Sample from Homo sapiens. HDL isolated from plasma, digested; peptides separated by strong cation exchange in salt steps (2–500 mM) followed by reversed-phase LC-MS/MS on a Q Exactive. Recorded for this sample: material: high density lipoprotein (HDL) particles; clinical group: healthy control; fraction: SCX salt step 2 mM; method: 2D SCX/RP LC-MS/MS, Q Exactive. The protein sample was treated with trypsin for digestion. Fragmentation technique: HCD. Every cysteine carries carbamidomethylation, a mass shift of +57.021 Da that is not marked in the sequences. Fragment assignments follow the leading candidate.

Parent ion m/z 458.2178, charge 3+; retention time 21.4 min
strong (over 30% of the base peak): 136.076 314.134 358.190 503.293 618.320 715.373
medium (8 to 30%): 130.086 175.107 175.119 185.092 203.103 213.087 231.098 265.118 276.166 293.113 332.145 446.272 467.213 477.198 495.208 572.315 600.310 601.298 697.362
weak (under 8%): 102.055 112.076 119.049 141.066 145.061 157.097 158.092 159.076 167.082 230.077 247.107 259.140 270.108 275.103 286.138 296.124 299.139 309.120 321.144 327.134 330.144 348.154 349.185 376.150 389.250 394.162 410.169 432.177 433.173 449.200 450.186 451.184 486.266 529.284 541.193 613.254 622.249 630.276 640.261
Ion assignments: [(618.320, "y6"), (136.076, "Imm-Y"), (503.293, "y5"), (358.190, "y7++"), (715.373, "y7"), (314.134, "b3-H2O"), (185.092, "b2-H2O"), (332.145, "b3"), (213.087, "internal-PN[Deamidated]"), (265.118, "internal-EY-CO"), (203.103, "b2"), (446.272, "y4"), (600.310, "y6-H2O"), (697.362, "y7-H2O"), (293.113, "internal-EY"), (601.298, "y6-NH3"), (276.166, "y2"), (231.098, "internal-TE"), (175.107, "a2"), (495.208, "b4"), (477.198, "b4-H2O"), (467.213, "a4"), (175.119, "y1"), (259.140, "y2-NH3"), (299.139, "internal-YY-CO"), (349.185, "y7-H2O++"), (270.108, "internal-PN[Deamidated]G"), (389.250, "y3"), (394.162, "internal-TEY"), (327.134, "internal-YY"), (433.173, "internal-YPN[Deamidated]G"), (275.103, "internal-EY-H2O"), (486.266, "y5-NH3"), (376.150, "internal-YPN[Deamidated]"), (102.055, "Imm-E"), (158.092, "y1-NH3"), (230.077, "internal-N[Deamidated]GG"), (640.261, "b5-H2O")]
Sequences that fit:
1. TTEYYPN[Deamidated]GGLTR 99%
Bond coverage: 10 of 11 | Protein's organism: Homo sapiens | Order not fixed by the main ion series: none